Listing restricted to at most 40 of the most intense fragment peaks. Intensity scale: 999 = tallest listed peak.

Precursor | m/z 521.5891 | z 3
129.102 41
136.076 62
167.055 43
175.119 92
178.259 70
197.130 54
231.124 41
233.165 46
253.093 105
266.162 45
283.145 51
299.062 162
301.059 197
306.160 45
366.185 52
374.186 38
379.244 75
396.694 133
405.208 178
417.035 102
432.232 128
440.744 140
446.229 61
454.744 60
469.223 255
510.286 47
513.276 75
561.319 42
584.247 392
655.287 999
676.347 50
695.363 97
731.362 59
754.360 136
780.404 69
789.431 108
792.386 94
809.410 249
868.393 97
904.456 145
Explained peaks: y1 +R at 175.119, y2 +M at 306.160, y3 +Y at 469.223, y4 +D at 584.247, y5 +A at 655.287, y6 +V at 754.360, y7 +N at 868.393, b2 +KH at 266.162, b3 +I at 379.244, b4 +M at 510.286, b6 +GQ at 695.363, b7 +N at 809.410, b7 2+ at 405.208, b8 2+ +V at 454.744, b7-NH3 at 792.386, b7-NH3 2+ at 396.694, b8-NH3 2+ at 446.229, imm Y at 136.076
Peptide: KHIMGQNVADYMR - high, 99%
Calculated mass: 1561.7494 Da | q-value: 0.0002 | Source protein: Large ribosomal subunit protein uL18 (Rpl5, P47962) | Precursor neutral mass: 1561.745 Da | Order not fixed by the main ion series: K1-H2, G5-Q6
Apparently also in the isolation window: HDLDLIC[Carbamidomethyl]R (2+), giving b2 at 253.093, y4 at 561.319, y5 at 676.347, y6 at 789.431, y7 at 904.456

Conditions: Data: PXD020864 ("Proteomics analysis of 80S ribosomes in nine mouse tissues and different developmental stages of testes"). Biological source: Mus musculus. The sample: material: testis; time: 4 weeks postnatal; extract: 80S ribosome (monosome) proteins. The protein sample was treated with trypsin for digestion. Mass spectrometer: Orbitrap Fusion Lumos. Fragmentation method: HCD.